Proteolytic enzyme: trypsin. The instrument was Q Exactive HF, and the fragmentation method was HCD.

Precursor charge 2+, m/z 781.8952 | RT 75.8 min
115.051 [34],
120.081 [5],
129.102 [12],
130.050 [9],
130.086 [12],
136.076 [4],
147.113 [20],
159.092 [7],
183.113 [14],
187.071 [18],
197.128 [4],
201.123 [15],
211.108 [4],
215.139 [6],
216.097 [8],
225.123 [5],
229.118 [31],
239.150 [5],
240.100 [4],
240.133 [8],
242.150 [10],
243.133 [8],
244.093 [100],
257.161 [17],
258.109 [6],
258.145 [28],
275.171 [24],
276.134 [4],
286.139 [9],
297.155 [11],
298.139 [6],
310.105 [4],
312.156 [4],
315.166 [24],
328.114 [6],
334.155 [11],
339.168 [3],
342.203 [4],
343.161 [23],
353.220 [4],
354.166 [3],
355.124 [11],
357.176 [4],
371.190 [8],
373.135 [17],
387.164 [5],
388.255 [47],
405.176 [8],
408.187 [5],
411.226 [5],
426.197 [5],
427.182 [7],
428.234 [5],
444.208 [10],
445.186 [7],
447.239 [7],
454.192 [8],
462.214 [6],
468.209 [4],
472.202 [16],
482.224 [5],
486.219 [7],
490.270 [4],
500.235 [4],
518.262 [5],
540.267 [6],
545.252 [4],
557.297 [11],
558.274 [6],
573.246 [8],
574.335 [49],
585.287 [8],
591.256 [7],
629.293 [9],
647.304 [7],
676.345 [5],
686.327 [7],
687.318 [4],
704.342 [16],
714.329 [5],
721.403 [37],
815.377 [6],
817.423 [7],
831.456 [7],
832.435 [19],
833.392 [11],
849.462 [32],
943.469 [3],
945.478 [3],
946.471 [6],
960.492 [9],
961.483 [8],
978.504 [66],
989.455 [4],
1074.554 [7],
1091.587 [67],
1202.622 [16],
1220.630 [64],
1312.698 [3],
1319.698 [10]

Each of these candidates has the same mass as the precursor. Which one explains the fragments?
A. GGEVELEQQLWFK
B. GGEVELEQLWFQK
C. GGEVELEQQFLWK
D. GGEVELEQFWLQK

Answer: D
b and y ions matched in the spectrum: 13 for A, 14 for B, 13 for C and 17 for D.

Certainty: 0.99
Marked peaks: 115.05 = b2 | 120.08 = imm. F | 129.10 = y1-H2O | 130.09 = y1-NH3 | 147.11 = y1 | 159.09 = imm. W | 187.07 = int. GE | 201.12 = int. EV-CO | 211.11 = int. EV-H2O | 215.14 = int. EL-CO | 216.10 = a3 | 225.12 = int. EL-H2O | 229.12 = int. EV | 240.10 = int. EQ-H2O | 242.15 = int. LQ | 243.13 = int. EL | 244.09 = b3 | 257.16 = y2-H2O | 258.11 = int. EQ | 258.15 = y2-NH3 | 275.17 = y2 | 276.13 = int. QF | 286.14 = int. GEV | 315.17 = a4 | 334.16 = int. FW | 342.20 = int. VEL | 343.16 = b4 | 371.19 = int. LEQ | 387.16 = int. EQF-H2O | 388.26 = y3 | 405.18 = int. EQF | 444.21 = a5 | 447.24 = int. FWL | 454.19 = b5-H2O | 462.21 = int. QFW | 472.20 = b5 | 500.24 = int. ELEQ | 518.26 = int. LEQF | 557.30 = a6 | 574.34 = y4 | 585.29 = b6 | 591.26 = int. EQFW | 714.33 = b7 | 721.40 = y5 | 832.44 = y6-NH3 | 849.46 = y6 | 960.49 = y7-H2O | 961.48 = y7-NH3 | 978.50 = y7 | 989.46 = b9 | 1074.55 = y8-NH3 | 1091.59 = y8 | 1202.62 = y9-H2O | 1220.63 = y9 | 1319.70 = y10